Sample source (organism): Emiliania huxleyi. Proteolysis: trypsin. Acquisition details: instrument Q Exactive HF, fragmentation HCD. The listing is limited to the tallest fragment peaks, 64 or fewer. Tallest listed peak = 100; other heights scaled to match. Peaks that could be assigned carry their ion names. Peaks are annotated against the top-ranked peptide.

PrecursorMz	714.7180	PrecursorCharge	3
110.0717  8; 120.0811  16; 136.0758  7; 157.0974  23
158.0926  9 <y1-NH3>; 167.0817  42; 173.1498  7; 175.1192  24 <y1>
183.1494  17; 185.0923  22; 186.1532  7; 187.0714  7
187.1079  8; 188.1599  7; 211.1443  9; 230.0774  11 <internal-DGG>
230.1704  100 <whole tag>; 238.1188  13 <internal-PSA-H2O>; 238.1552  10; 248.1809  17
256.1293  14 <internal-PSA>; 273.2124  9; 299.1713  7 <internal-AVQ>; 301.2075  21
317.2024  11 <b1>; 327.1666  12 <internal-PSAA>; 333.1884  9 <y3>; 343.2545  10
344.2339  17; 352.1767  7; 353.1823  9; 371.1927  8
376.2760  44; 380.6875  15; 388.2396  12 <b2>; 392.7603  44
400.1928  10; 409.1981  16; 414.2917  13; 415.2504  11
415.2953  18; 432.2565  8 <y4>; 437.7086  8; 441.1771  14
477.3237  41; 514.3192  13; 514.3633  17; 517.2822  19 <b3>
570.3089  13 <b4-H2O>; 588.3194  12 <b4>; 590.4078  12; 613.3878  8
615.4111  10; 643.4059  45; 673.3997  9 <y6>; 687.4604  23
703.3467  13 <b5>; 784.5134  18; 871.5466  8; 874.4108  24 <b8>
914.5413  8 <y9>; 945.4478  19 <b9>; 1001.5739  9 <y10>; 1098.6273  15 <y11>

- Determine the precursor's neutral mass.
  Evaluating 3 × (m/z − 1.00728) gives 2141.132 Da.

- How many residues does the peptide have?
  Number of residues: 21.

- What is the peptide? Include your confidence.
  (tmt)-SAEADGGGAVPSAAVQLVASR
Assignment confidence: near certain

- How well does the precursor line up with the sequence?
  From the calculated m/z, 714.7166, an error of +2.0 ppm follows.

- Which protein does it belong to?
  glutamate-5-semialdehyde dehydrogenase (EMIHUDRAFT_456543, R1FBD3), residues 181 to 201; number of other genes with the same peptide: 1.

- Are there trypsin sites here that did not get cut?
  None present.